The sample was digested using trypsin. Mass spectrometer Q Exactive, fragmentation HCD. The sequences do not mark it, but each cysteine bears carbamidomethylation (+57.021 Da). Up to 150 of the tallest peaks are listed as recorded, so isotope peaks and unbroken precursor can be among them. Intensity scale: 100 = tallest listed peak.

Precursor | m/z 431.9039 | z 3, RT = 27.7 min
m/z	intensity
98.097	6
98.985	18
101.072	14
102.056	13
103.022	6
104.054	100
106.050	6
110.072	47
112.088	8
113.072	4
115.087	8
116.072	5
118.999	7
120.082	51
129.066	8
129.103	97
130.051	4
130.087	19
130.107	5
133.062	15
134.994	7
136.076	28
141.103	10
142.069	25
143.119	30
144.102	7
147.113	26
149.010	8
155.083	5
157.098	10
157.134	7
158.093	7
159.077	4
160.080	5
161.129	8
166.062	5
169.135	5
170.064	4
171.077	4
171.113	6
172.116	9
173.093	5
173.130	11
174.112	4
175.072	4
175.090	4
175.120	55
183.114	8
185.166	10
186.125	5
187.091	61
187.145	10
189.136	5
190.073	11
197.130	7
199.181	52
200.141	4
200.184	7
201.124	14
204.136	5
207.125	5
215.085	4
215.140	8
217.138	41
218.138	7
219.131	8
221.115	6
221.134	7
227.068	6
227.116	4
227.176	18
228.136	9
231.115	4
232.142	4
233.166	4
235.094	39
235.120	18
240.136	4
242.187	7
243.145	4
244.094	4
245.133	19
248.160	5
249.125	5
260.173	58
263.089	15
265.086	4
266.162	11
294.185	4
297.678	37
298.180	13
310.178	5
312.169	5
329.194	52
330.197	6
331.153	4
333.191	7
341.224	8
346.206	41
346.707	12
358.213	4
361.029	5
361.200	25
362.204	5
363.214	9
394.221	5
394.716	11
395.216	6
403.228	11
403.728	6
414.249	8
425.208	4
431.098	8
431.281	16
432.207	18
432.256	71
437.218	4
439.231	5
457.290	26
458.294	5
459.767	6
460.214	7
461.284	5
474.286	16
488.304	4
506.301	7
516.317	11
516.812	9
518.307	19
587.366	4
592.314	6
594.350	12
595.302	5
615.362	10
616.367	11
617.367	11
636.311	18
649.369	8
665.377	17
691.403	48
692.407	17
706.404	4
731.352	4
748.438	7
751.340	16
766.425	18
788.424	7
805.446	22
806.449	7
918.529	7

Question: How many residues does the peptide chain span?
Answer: Residue count: 11.

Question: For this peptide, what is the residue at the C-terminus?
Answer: R (arginine).

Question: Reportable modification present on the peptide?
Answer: None to report.

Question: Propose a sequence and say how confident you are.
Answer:
1. MMLINPHKPGR	99%

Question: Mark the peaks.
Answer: 104.054 [M immonium]; 110.072 [H immonium]; 112.088 [R-NH3 immonium]; 158.093 [y1-NH3+]; 175.120 [y1+]; 232.142 [y2+]; 235.094 [a2+]; 263.089 [b2+]; 297.678 [y5++]; 298.180 [y5++ 13C]; 312.169 [y3-NH3+]; 329.194 [y3+]; 330.197 [y3+ 13C]; 346.206 [y6++]; 346.707 [y6++ 13C]; 363.214 [internal PHK]; 394.716 [y7-NH3++]; 395.216 [y7-NH3++ 13C]; 403.228 [y7++]; 403.728 [y7++ 13C]; 457.290 [y4+]; 458.294 [y4+ 13C]; 459.767 [y8++]; 516.317 [y9++]; 594.350 [y5+]; 691.403 [y6+]; 692.407 [y6+ 13C]; 788.424 [y7-NH3+]; 805.446 [y7+]; 806.449 [y7+ 13C]; 918.529 [y8+]

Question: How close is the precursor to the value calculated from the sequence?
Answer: Against the calculated m/z of 431.9021, the error is +4.1 ppm.